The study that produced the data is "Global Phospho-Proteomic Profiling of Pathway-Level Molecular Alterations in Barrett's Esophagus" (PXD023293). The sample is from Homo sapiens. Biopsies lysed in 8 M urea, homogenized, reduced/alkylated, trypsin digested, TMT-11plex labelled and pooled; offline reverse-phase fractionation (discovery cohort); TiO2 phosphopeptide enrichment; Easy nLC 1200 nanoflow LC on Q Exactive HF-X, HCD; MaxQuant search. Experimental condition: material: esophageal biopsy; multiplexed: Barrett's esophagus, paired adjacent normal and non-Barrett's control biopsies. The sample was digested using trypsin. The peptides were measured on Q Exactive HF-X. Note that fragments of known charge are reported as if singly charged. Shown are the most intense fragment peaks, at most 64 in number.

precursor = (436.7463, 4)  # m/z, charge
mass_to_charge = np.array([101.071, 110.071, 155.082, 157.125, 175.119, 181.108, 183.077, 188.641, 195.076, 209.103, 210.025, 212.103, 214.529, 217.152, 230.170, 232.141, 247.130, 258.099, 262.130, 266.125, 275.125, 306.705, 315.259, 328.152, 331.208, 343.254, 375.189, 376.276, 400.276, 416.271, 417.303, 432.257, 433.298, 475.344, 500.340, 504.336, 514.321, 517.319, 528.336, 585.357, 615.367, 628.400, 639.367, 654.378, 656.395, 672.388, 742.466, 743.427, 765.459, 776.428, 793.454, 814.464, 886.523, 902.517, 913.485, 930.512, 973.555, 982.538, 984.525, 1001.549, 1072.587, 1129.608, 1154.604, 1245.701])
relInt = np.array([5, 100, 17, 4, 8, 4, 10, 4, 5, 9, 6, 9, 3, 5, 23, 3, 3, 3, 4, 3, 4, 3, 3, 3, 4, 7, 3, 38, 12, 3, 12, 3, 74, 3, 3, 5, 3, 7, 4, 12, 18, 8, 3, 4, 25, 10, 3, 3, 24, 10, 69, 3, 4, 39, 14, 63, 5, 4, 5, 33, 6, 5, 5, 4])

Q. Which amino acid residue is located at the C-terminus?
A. Lysine, symbol K.

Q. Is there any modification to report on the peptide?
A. Yes, modified as follows: a TMT 6/10/11-plex tag on the N-terminus, ammonia loss on Q11 and a TMT 6/10/11-plex tag on K14.

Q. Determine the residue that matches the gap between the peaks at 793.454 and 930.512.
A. The spacing comes out at 137.058. That corresponds to histidine (H), residue mass 137.059.

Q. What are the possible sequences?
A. (+229.16)-LGQGAHHAAGQ(-17.03)AGK(+229.16)
Probability: 90%
Competing matches: n/a

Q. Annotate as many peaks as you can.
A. 110.071 imm H | 433.298 y2 | 793.454 b6 | 930.512 b7 | 902.517 a7 | 376.276 y1 | 1001.549 b8 | 656.395 b5 | 765.459 a6 | 230.170 intact tag | 615.367 y4 | 155.082 int. Q(-17.03)A-CO | 913.485 b7-NH3 | 585.357 b4 | 400.276 b2 | 776.428 b6-NH3 | 183.077 int. Q(-17.03)A | 672.388 y5 | 209.103 int. AH | 628.400 a5 | 343.254 b1 | 1072.587 b9 | 973.555 a8 | 984.525 b8-NH3 | 217.152 y2++ | 1129.608 b10 | 504.336 y3 | 101.071 imm Q | 528.336 b3 | 181.108 int. AH-CO | 275.125 int. HH | 188.641 y1++ | 315.259 a1 | 743.427 y6 | 416.271 y2-NH3 | 247.130 int. HH-CO | 639.367 b5-NH3 | 500.340 a3 | 266.125 int. GAH | 814.464 y7

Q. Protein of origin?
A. Suprabasin (SBSN, Q6UWP8), residues 512 to 525.

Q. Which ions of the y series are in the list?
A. y1, y2, y3, y4, y5, y6 and y7.